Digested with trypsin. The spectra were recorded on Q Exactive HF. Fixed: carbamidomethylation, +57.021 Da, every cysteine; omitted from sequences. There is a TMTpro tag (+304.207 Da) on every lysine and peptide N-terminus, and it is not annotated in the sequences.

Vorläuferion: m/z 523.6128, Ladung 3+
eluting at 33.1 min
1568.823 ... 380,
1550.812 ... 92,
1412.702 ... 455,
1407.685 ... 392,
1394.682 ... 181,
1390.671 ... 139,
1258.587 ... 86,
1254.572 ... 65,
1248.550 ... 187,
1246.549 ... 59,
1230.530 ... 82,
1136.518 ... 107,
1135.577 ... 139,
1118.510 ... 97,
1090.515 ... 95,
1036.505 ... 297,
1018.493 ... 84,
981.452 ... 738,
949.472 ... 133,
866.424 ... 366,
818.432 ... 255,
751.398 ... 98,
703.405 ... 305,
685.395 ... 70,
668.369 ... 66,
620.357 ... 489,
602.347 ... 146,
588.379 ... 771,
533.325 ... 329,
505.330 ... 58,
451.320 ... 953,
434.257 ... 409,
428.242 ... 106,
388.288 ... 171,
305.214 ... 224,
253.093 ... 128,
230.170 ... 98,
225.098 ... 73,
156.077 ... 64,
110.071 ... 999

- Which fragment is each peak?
  451.32 (y1 +K), 588.38 (y2 +H), 703.41 (y3 +D), 818.43 (y4 +D), 949.47 (y5 +M), 1036.51 (y6 +S), 1135.58 (y7 +V), 434.26 (b1 +E), 533.33 (b2 +V), 620.36 (b3 +S), 751.40 (b4 +M), 866.42 (b5 +D), 981.45 (b6 +D), 1118.51 (b7 +H), 685.40 (y3-H2O), 1018.49 (y6-H2O), 602.35 (b3-H2O), 505.33 (a2), 1090.52 (a7), 1568.82 (precursor), 225.10 (internal DH-CO), 253.09 (internal DH), 110.07 (imm H), 305.21 (intact tag)

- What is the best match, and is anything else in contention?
  EVSMDDHK
Probability correct: 99%

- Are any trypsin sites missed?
  No.

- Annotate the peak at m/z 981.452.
  The signal at m/z 981.452 is annotated b6: the first 6 residues (EVSMDD), charge 1+.

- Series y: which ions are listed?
  y1, y2, y3, y4, y5, y6 and y7.

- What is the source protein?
  Sodium/potassium-transporting ATPase subunit alpha-1 (Atp1a1, P06685), residues 38 to 45.